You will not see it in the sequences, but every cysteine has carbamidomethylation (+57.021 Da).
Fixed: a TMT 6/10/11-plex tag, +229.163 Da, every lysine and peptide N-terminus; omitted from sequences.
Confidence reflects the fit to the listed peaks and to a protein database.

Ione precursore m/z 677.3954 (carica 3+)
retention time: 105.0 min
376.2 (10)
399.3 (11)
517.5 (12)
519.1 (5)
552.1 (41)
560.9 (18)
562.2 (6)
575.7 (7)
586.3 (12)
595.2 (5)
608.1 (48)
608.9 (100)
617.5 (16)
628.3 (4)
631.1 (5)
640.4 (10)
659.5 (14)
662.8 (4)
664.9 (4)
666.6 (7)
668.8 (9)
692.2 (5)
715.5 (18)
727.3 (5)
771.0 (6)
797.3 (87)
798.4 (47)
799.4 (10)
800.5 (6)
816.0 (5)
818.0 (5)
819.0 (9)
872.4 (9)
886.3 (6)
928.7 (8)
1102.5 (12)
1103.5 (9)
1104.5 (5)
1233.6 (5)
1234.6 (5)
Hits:
1. LDSVIEFSIPDALLIR (60%)
2. other (40%)
What each peak is: 399.3 is y7^2; 517.5 is a3 or b7^2; 552.1 is b8-18^2; 560.9 is b8^2; 617.5 is b9^2; 797.3 is y7; 798.4 is y7 13C; 872.4 is b14^2; 928.7 is b15^2; 1102.5 is b8-18; 1103.5 is b8-18 13C; 1233.6 is b9

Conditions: Sample origin: Sus scrofa domesticus. The study compares lung proteomes of control pigs and pigs that breathed hydrogen sulfide, using this as a test case for MS2, SPS-MS3 and real-time-search MS3 acquisition of TMT-labelled peptides. All conditions are pooled in one TMT 11-plex, so each run holds a mix of control and H2S samples and differs only in acquisition method. Sample details: material: lung tissue; tmt mix: control and hydrogen sulfide inhalation lung samples; fraction: fraction 4. The protease used was trypsin. Acquisition: CID on Orbitrap Fusion Lumos. Fragments were measured at unit resolution, so match them within 0.5 m/z.